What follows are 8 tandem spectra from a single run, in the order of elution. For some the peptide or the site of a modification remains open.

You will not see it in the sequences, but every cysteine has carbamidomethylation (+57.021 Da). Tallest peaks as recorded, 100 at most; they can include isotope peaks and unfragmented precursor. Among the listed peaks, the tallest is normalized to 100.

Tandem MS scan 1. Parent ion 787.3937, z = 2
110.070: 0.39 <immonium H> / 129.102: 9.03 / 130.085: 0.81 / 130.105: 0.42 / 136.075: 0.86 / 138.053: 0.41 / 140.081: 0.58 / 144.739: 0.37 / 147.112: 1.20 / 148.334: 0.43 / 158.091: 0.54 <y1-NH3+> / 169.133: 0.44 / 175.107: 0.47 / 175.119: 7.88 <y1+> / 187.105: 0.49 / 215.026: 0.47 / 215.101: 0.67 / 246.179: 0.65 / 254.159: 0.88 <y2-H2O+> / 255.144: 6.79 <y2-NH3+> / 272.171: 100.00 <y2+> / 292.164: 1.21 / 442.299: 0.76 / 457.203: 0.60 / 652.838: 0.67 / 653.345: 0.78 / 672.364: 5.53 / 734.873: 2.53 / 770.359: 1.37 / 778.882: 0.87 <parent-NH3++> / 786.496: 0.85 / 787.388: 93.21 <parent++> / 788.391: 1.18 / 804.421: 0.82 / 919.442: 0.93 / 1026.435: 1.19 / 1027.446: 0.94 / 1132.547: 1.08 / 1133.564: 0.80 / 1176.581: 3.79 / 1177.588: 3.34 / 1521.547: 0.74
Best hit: KKDTTEEHFWPR, low

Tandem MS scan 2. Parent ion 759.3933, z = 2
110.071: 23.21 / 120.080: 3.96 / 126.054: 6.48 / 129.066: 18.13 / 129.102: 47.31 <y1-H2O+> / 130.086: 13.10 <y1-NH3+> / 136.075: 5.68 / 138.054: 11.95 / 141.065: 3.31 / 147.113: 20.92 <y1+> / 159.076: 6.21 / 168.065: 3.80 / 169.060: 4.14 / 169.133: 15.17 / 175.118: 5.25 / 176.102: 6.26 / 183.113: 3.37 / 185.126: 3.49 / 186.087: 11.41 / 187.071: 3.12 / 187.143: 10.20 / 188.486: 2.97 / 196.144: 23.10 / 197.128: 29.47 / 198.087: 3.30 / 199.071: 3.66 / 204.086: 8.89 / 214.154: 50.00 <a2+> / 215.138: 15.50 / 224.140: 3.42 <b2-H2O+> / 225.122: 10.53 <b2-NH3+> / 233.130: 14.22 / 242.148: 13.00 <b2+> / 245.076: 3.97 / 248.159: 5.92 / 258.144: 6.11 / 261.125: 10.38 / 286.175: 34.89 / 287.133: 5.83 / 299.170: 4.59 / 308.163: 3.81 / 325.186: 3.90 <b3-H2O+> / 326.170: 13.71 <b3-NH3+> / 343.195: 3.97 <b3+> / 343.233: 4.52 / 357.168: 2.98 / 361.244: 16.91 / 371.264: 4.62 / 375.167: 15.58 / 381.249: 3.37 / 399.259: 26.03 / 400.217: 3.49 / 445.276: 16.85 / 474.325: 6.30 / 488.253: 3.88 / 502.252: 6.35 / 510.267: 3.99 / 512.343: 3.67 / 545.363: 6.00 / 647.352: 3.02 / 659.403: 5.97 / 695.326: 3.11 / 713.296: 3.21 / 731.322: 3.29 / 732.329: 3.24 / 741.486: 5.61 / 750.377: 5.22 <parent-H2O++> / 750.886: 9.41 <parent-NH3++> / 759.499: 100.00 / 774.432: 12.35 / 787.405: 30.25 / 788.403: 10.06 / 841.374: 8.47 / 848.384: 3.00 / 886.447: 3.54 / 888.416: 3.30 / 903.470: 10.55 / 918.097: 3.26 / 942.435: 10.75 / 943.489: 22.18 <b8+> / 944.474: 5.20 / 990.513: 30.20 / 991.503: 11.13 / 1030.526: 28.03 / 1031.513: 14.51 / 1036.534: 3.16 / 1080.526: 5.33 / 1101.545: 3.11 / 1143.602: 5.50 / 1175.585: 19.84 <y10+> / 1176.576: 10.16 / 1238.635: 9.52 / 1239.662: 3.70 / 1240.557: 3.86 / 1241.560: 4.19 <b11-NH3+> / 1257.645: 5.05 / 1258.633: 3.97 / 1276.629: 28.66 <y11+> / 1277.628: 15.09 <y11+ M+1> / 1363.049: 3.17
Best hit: QLTETKNQNNSLK, low

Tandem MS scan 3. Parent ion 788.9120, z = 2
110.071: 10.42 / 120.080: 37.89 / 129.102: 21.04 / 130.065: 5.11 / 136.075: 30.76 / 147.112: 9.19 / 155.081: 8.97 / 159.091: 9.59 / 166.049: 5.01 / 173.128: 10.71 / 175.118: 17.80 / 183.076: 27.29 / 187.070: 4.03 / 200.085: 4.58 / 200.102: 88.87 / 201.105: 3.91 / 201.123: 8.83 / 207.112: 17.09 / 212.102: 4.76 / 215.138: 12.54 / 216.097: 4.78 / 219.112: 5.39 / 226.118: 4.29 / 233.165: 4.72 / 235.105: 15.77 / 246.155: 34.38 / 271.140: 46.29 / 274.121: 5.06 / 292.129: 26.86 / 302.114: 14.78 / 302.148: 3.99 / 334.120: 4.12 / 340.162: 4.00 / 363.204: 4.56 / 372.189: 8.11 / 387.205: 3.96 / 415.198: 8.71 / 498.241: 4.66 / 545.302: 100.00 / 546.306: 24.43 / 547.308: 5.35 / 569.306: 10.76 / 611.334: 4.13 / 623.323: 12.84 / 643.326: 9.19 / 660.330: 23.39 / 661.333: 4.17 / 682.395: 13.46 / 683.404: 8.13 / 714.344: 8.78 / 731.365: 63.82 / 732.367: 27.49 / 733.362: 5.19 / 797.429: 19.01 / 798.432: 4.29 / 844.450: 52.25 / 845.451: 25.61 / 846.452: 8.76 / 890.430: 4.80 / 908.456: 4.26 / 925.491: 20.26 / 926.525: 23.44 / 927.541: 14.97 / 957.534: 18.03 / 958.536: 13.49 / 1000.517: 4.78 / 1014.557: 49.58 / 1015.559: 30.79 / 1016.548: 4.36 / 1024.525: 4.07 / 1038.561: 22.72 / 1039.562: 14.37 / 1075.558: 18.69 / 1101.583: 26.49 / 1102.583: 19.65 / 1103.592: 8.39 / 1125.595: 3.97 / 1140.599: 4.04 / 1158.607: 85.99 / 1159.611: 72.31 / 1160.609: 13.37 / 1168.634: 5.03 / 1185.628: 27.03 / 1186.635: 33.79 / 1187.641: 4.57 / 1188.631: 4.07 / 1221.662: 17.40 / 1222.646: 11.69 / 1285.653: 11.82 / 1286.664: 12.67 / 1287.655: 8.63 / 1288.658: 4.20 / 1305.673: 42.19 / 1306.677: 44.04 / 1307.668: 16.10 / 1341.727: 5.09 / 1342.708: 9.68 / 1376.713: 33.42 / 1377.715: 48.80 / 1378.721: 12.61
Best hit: no reliable match

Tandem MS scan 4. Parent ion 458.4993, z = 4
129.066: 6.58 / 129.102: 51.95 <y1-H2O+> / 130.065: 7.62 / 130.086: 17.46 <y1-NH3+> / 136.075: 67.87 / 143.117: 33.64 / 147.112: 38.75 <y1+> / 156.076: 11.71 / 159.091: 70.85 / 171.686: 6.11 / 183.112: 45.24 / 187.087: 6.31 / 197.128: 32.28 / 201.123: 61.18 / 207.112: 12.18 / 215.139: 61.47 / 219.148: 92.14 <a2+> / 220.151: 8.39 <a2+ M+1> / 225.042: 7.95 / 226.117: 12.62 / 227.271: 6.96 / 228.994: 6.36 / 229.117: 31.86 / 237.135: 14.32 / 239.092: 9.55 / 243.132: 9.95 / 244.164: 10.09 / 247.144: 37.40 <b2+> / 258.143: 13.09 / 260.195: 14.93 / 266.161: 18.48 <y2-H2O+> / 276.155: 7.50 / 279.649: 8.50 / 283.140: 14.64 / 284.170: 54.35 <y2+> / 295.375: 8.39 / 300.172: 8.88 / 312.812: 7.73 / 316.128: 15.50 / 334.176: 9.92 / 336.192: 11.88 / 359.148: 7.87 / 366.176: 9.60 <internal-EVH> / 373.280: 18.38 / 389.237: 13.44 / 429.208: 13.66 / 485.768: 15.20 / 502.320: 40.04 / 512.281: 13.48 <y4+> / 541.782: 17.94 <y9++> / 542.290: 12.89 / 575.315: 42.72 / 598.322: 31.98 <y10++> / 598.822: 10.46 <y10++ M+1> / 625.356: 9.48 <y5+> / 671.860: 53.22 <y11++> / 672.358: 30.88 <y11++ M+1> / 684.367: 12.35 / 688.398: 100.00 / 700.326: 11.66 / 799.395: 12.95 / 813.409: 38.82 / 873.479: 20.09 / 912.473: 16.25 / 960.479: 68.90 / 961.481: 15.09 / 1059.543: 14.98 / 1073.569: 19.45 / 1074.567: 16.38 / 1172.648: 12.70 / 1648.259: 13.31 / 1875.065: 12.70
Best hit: FVELFLDRDAIEVHK, high
Modified residues: none
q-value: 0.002

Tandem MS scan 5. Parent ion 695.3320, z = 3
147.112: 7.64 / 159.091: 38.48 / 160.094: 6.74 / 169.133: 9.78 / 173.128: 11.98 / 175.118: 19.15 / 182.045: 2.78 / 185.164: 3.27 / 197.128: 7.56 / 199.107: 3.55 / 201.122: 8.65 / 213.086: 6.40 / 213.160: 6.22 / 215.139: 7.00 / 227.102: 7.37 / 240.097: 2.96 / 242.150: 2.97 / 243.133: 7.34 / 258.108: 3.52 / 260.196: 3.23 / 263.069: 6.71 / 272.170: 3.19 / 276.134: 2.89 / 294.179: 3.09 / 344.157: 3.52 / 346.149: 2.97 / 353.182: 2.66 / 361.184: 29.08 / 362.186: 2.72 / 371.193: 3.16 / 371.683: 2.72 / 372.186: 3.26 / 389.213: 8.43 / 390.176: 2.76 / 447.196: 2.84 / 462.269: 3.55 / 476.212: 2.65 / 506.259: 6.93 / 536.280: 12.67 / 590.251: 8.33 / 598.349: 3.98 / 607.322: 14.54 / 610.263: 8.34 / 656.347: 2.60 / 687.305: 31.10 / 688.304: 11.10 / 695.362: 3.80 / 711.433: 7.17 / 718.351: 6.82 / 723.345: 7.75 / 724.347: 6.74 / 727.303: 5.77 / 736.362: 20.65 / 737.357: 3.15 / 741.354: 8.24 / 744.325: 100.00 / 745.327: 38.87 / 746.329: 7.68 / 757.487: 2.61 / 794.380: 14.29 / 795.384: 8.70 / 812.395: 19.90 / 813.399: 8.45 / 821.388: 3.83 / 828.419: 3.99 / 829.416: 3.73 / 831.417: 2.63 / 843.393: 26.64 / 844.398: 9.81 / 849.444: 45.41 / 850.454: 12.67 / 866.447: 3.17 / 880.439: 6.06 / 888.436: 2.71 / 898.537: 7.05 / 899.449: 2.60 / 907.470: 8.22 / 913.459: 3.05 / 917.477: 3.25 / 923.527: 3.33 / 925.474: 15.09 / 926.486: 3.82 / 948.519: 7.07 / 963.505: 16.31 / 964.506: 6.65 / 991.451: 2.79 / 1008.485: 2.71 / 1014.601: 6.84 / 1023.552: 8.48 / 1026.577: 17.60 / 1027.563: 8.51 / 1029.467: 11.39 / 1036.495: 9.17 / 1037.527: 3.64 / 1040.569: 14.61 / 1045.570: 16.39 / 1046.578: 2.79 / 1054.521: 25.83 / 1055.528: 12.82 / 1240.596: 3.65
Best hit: none found

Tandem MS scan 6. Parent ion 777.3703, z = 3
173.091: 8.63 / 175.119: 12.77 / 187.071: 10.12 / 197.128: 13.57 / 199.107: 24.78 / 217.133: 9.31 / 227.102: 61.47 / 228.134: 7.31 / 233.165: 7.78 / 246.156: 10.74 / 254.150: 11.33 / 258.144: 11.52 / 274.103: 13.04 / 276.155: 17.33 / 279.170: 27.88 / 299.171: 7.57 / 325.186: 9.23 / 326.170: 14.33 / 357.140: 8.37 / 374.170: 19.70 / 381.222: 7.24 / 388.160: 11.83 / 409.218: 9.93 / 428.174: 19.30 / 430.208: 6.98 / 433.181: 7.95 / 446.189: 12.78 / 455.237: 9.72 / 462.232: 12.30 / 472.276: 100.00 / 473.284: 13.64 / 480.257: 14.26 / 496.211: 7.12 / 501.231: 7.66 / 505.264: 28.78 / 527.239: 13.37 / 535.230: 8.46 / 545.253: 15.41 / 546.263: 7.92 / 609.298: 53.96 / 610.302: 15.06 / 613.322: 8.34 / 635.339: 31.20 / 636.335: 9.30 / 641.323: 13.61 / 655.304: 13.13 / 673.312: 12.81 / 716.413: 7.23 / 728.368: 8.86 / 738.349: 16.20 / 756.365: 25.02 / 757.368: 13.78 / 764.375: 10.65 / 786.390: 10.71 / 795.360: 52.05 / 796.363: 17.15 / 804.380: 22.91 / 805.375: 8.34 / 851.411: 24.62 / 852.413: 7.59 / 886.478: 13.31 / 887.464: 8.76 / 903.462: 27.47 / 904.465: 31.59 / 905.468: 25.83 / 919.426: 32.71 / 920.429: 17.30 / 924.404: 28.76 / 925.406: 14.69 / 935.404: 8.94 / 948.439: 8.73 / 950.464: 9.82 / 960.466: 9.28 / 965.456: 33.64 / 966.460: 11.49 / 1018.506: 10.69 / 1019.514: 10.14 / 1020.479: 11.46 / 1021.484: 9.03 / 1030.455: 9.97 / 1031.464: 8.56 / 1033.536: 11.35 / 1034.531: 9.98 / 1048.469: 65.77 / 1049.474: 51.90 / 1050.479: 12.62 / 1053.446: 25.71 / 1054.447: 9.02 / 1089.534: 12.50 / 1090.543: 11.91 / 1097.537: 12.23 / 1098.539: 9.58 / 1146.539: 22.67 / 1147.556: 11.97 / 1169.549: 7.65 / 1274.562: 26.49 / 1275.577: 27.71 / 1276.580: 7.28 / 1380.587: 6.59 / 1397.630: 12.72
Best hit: none found

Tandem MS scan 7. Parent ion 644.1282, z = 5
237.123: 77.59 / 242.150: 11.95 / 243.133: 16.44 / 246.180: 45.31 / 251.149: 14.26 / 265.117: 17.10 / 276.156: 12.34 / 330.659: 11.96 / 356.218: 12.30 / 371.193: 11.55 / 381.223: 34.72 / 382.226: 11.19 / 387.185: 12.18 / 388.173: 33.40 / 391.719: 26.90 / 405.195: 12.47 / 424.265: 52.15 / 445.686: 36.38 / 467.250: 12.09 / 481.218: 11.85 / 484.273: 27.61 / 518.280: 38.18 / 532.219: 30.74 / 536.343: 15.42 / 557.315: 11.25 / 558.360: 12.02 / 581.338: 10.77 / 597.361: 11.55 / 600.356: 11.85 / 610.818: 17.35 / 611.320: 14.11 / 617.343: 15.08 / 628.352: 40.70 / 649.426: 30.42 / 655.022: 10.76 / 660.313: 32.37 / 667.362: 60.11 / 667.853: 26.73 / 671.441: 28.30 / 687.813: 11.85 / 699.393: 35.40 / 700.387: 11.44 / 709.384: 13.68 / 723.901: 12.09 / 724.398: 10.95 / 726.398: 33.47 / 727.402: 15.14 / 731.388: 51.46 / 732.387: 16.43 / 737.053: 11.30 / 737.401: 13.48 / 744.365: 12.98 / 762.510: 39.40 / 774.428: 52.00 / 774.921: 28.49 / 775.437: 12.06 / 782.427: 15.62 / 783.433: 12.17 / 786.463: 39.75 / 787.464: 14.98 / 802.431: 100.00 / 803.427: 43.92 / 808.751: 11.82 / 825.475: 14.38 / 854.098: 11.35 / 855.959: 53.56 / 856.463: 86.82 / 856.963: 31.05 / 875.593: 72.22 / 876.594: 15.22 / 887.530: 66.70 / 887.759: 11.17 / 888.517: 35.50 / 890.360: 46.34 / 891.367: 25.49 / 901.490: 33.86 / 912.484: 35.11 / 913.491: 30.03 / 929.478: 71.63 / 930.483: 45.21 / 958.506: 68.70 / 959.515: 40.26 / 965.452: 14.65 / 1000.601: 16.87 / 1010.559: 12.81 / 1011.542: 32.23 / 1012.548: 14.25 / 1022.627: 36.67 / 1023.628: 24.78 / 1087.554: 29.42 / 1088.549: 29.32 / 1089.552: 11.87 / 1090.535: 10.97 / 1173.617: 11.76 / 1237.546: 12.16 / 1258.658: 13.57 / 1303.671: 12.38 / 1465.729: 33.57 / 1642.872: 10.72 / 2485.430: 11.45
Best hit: not identified

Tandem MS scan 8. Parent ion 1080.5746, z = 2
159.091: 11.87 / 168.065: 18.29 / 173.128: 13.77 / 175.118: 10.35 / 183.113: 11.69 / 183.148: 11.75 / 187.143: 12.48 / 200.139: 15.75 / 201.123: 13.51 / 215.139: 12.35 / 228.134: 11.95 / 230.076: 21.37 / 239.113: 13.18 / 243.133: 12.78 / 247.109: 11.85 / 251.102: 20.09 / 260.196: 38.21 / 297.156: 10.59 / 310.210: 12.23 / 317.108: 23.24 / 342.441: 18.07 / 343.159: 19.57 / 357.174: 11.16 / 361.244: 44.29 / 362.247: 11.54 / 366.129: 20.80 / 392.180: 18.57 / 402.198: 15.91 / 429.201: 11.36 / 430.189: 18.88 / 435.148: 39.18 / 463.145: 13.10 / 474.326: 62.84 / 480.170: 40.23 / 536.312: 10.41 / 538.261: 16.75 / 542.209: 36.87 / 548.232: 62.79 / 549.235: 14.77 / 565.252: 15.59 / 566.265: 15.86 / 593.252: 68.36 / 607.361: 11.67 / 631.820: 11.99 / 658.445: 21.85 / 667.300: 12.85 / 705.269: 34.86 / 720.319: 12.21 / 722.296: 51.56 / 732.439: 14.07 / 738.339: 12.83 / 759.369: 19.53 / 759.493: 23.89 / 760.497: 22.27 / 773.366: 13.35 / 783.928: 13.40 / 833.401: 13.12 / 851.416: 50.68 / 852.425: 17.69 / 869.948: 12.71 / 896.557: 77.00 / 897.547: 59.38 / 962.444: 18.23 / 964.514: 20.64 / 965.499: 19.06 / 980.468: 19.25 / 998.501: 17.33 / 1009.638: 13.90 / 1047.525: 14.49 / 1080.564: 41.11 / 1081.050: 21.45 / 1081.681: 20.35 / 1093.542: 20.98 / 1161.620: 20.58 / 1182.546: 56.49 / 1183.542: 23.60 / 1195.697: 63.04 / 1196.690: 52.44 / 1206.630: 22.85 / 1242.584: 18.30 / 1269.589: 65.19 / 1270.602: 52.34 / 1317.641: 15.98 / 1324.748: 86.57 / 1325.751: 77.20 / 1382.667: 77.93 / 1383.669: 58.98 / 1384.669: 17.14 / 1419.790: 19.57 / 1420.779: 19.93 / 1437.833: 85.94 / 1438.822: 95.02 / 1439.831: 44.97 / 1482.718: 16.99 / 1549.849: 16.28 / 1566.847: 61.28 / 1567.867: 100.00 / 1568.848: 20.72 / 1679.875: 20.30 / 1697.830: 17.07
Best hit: no peptide assigned

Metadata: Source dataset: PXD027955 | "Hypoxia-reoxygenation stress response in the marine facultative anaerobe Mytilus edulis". Source species: Mytilus edulis. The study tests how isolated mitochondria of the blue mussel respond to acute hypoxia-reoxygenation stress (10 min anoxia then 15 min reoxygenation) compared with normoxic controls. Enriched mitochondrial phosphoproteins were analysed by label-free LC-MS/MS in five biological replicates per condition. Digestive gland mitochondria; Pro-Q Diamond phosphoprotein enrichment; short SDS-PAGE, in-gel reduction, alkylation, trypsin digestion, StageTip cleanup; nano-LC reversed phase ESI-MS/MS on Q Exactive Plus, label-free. The sample: material: digestive gland mitochondria; extract: phosphoprotein enrichment; treatment: hypoxia-reoxygenation (10 min anoxia, 15 min reoxygenation). Protease for the digest: trypsin.